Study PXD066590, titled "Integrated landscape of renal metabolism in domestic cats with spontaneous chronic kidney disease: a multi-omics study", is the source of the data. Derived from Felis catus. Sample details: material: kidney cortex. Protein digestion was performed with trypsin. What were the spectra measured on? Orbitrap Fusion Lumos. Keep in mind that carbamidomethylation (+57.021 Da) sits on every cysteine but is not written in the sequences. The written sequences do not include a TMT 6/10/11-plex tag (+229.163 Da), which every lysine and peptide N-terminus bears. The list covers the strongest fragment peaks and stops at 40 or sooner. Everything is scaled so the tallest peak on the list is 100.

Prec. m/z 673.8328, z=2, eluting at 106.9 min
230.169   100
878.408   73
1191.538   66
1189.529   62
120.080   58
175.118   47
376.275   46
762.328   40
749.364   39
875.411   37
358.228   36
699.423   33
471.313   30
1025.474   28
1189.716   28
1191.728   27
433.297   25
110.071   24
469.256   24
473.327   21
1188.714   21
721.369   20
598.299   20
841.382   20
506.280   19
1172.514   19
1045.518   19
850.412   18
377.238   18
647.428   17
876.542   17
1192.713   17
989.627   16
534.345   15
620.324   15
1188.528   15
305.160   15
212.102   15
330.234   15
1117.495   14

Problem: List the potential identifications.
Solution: FENEEFFR
Reliability: secure

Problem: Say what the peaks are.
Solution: 120.080 F immonium | 175.118 y1 | 230.169 cleaved tag | 305.160 y2-NH3 | 377.238 b1 | 469.256 y3 | 506.280 b2 | 598.299 y4 | 620.324 b3 | 721.369 a4 | 749.364 b4 | 841.382 y6 | 850.412 a5 | 878.408 b5 | 1025.474 b6

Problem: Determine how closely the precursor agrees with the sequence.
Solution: Compared with the calculated m/z (673.8326), the error amounts to +0.4 ppm.

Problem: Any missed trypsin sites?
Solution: Zero.

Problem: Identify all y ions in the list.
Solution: y1, y3, y4 and y6.

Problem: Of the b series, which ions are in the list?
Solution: b1, b2, b3, b4, b5 and b6.